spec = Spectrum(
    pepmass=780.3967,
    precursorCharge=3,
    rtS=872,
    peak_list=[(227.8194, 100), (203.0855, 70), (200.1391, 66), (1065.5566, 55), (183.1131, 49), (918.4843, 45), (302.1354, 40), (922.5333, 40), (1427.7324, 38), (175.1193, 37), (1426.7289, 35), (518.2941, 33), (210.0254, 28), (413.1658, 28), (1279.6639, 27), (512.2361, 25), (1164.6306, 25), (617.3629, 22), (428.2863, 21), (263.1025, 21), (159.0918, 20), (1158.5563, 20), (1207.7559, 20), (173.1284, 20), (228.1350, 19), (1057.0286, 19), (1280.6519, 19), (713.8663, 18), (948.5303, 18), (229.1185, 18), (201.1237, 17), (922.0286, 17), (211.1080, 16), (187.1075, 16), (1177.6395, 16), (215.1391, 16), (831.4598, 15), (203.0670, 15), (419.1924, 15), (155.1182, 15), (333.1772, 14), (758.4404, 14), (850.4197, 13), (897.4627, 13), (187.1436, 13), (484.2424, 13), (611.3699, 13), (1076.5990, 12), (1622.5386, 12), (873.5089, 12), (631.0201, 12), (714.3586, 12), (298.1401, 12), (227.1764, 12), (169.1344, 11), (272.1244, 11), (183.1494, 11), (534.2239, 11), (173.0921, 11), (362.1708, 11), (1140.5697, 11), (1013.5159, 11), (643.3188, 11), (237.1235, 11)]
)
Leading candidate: QVSDVLDGVFDVFSDVVGKGEK (0.90)
Theoretical neutral mass: 2338.1693 Da
Precursor error: -0.4 ppm
Intensity explained: 40%
Measured neutral mass: 2338.168 Da
Order not shown by the fragments: Q1-V2, S3-V9, D15-V16, G18-K19, G20-K22
Fragment assignments:
m/z 200.1391: a2
m/z 211.1080: b2-NH3
m/z 228.1350: b2
m/z 272.1244: internal-DGV
m/z 298.1401: b3-NH3
m/z 302.1354: internal-VSD
m/z 333.1772: y3
m/z 362.1708: internal-VFD
m/z 413.1658: b4-NH3
m/z 419.1924: internal-DGVF
m/z 512.2361: b5-NH3
m/z 518.2941: y5
m/z 617.3629: y6
m/z 713.8663: y13++
m/z 831.4598: y8
m/z 918.4843: y9
m/z 1065.5566: y10
m/z 1164.6306: y11
m/z 1279.6639: y12
m/z 1426.7289: y13
m/z 1427.7324: y13 iso1

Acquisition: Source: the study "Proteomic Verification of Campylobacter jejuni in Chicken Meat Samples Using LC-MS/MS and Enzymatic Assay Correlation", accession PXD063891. Sample conditions: material: bacterial colonies isolated from retail chicken meat; medium: selective agar, microaerobic, 37 °C; extract: whole-cell lysate, in-gel trypsin digest. The proteins were cleaved with trypsin. What were the spectra measured on? Orbitrap Exploris 240.